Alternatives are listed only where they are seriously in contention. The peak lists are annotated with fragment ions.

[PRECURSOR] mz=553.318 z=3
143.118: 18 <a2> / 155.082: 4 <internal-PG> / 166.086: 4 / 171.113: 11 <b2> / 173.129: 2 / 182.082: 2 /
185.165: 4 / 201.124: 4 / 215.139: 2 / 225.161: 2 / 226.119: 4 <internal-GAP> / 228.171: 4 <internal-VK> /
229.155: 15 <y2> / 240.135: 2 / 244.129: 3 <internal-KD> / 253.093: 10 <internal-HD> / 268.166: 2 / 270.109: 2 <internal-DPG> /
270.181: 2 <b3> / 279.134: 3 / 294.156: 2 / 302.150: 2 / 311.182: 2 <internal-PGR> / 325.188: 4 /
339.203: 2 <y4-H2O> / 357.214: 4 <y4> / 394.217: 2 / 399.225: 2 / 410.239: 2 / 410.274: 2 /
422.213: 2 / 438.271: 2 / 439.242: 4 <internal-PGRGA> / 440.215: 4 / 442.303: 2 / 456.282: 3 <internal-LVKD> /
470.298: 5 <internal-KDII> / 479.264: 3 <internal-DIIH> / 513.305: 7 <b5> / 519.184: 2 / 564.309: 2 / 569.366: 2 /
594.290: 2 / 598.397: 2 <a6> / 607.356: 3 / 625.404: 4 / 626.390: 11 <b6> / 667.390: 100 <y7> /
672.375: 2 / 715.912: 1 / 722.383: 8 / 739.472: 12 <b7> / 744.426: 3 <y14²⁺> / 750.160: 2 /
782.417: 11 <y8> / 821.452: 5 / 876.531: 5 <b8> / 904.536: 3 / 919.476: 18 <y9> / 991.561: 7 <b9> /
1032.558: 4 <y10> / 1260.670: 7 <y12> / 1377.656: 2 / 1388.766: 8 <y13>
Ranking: {"GLVKDIIHDPGRGAPL": 0.99}
Formula: C74H124N22O21 | Share of listed intensity explained: 77% | Bond coverage: 10 of 15 | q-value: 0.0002 | Protein match: Large ribosomal subunit protein uL2 (rpl-8, Q9XVF7) | Protein positions: 43-58 | Organism: Caenorhabditis elegans | Neutral mass: 1656.932 Da | Specificity: one end was not made by the enzyme | Order not fixed by the main ion series: G1-L2, P10-R12, G13-A14, P15-L16

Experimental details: Species sampled: Caenorhabditis elegans. Sample details: strain: syp-4::ha(ie29); gfp::cosa-1(meIs8); genotype: HA-tagged SYP-4, GFP-tagged COSA-1; material: meiotic nuclei from germline; time: young adult (48 hours after L1); medium: peptone-enriched nematode growth medium with E. coli OP50; treatment: bait: anti-HA antibody (SYP-4::HA); extract: anti-HA immunoprecipitation, in-gel digestion. Cleavage enzyme: chymotrypsin.